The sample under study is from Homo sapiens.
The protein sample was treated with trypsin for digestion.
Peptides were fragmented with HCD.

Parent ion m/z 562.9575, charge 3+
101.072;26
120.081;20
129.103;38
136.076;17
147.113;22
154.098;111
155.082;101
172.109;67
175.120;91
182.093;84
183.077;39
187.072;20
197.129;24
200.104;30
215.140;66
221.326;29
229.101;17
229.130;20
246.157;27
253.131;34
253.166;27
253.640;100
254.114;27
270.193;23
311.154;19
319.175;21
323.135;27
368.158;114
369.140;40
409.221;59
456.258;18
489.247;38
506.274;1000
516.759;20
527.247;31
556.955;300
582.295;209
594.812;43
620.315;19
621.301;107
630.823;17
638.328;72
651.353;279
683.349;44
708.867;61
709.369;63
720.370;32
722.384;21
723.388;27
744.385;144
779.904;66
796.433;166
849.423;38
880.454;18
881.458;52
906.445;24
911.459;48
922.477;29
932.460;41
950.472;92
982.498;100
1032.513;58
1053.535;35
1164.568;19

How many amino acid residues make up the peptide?
The peptide has 16 residues.

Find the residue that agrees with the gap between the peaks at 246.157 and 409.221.
The difference is 163.064, which corresponds to tyrosine (Y), residue mass 163.063.

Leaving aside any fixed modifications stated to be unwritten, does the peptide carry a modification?
Nope.

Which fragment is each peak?
175.120 = y1 +R | 246.157 = y2 +A | 409.221 = y3 +Y | 506.274 = y4 +P | 253.640 = y4 2+ | 621.301 = y5 +D | 311.154 = y5 2+ | 720.370 = y6 +V | 1032.513 = y10 | 516.759 = y10 2+ | 594.812 = y11 2+ +R | 651.353 = y12 2+ +L | 708.867 = y13 2+ +D | 744.385 = y14 2+ +A | 779.904 = y15 2+ +A | 200.104 = b2 +QA | 229.130 = y2-NH3 | 489.247 = y4-NH3 | 182.093 = b2-H2O | 183.077 = b2-NH3 | 253.131 = b3-H2O | 254.114 = b3-NH3 | 368.158 = b4-H2O | 369.140 = b4-NH3 | 638.328 = b6-NH3 | 319.175 = b6-H2O 2+ | 849.423 = b9-NH3 | 950.472 = b10-NH3 | 1164.568 = b12-NH3 | 582.295 = b12-H2O 2+ | 630.823 = b13-H2O 2+ | 101.072 = a1 | 172.109 = a2 | 556.955 = prec-H2O 3+ | 155.082 = int PG | 187.072 = int AD | 270.193 = int LR | 456.258 = int ADLR | 527.247 = int PGGTVD | 136.076 = imm. Y | 709.369 = y13 2+ M+1

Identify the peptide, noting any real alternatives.
QAADLRPGGTVDPYAR
How sure: 99%